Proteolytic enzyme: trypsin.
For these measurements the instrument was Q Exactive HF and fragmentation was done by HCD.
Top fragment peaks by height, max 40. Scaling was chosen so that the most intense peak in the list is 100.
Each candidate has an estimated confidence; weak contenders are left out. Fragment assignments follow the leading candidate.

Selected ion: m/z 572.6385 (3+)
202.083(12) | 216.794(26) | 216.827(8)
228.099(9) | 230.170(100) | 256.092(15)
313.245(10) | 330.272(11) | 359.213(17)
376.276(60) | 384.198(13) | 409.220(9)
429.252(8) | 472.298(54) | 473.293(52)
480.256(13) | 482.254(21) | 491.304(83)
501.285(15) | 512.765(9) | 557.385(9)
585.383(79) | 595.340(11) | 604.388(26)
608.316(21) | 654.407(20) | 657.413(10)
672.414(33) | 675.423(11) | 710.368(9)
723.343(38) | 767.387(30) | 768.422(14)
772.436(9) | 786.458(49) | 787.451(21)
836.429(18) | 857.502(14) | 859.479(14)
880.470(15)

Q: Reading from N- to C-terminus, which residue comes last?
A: Residue: arginine (R).

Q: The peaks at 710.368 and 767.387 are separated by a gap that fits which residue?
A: Spacing 57.019 -> glycine (G), residue mass 57.021.

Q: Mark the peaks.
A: whole tag (230.17), b_5²⁺ (384.20), y_3 (409.22), y_4 (480.26), b_2 (482.25), b_3 (595.34), y_5 (608.32), b_4 (710.37), y_6 (723.34), b_5 (767.39), y_7 (836.43), b_6 (880.47)

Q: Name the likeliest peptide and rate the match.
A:
1. (tmt)-HDLN(deam)GLIDQAFSR [firm]

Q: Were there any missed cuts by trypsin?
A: No, none.

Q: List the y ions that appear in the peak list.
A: y3, y4, y5, y6 and y7.